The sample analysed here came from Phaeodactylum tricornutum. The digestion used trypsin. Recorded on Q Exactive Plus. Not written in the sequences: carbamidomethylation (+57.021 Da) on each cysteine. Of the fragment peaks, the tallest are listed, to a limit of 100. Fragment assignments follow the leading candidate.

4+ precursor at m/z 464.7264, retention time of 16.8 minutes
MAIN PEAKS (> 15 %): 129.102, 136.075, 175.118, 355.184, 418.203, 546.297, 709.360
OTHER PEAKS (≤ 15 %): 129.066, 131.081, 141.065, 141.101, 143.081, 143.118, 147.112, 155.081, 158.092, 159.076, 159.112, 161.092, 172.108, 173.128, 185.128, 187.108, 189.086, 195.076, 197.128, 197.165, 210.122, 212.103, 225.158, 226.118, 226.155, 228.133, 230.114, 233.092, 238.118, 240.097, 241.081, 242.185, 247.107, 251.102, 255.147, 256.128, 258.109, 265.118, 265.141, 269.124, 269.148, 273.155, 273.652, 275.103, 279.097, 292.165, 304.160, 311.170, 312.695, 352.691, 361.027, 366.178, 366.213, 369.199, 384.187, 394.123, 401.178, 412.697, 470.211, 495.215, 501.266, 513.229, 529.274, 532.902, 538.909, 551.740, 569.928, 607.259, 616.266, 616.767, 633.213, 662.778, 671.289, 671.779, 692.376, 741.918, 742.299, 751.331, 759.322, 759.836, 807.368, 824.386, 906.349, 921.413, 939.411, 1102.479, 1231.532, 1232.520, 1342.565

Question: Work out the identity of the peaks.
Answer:
  175.118 y1 +R
  304.160 y2 +E
  418.203 y3 +N
  546.297 y4 +K
  273.652 y4++
  709.360 y5 +Y
  355.184 y5++
  824.386 y6 +D
  412.697 y6++
  939.411 y7 +D
  470.211 y7++
  1102.479 y8 +Y
  551.740 y8++
  616.266 y9++ +E
  759.322 y12++ +GTQ
  538.909 y13+++ +P
  242.185 b2 +LK
  158.092 y1-NH3
  401.178 y3-NH3
  529.274 y4-NH3
  265.141 y4-NH3++
  807.368 y6-NH3
  607.259 y9-H2O++
  671.289 y10-H2O++
  671.779 y10-NH3++
  225.158 b2-NH3
  131.081 internal-GT-CO
  141.065 internal-GT-H2O
  155.081 internal-PG
  159.076 internal-GT
  212.103 internal-TQ-H2O
  226.155 internal-KP
  230.114 internal-TQ
  238.118 internal-PGT-H2O
  240.097 internal-QE-H2O
  251.102 internal-YD-CO
  256.128 internal-PGT
  258.109 internal-QE
  279.097 internal-YD
  292.165 internal-YK
  384.187 internal-PGTQ
  394.123 internal-YDD
  513.229 internal-PGTQE
  136.075 immonium Y

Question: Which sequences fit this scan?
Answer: LKPGTQEYDDYKNER
Confidence: 0.99
Other candidates: none

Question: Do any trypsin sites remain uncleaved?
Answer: Count: 1. Location: after K12.

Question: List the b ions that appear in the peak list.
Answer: b2.

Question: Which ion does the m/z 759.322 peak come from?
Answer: It is y12++ at m/z 759.322: the last 12 residues (GTQEYDDYKNER), charge 2+.